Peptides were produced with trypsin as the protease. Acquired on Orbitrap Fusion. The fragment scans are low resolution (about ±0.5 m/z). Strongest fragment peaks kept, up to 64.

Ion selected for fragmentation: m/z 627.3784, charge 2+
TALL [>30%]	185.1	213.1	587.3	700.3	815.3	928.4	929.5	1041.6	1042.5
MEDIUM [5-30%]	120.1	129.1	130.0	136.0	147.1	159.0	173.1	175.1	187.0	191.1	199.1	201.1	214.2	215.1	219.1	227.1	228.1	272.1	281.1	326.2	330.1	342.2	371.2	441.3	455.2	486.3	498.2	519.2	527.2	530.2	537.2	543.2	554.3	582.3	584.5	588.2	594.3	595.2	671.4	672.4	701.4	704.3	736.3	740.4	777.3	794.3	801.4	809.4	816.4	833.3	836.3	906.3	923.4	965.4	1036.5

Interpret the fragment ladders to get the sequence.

With a charge of 2+, the precursor at m/z 627.3784 amounts to 1252.742 Da as a neutral molecule.

y ions, from the C-terminus, starting at water plus a proton (19.018):
y1 175.1: +156.1 = R
y2 272.1: +97.0 = P
y3 371.2: +99.1 = V
y4 486.3: +115.1 = D
y5 587.3: +101.0 = T
y6 700.3: +113.0 = L/I
y7 815.3: +115.0 = D
y8 928.4: +113.1 = L/I
y9 1041.6: +113.2 = L/I
The last y ion falls 212.1 short of MH+, which corresponds to a mass that would fit D + P, or L/I + V

Reading from the N-terminal end, the b series starts at a proton (1.007):
b2 213.1: +212.1 = a mass that would fit D + P, or L/I + V
b3 326.2: +113.1 = L/I
b5 554.3: +228.1 = a mass that would fit D + L/I, or E + V, or M + P, or N + N

Sequence with mass gaps: <gap 212.1>LLDLTDVPR. L = Leu or Ile.

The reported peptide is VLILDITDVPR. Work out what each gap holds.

212.1 = VL (calculated 212.152)
Whole peptide: calculated 1252.739 Da, measured 1252.742.

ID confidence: 99%
Assignments: 175.1 y1; 185.1 a2; 213.1 b2; 272.1 y2; 326.2 b3; 371.2 y3; 486.3 y4; 554.3 b5; 587.3 y5; 588.2 y5 isotope; 700.3 y6; 701.4 y6 isotope; 815.3 y7; 816.4 y7 isotope; 928.4 y8; 929.5 y8 isotope; 1041.6 y9; 1042.5 y9 isotope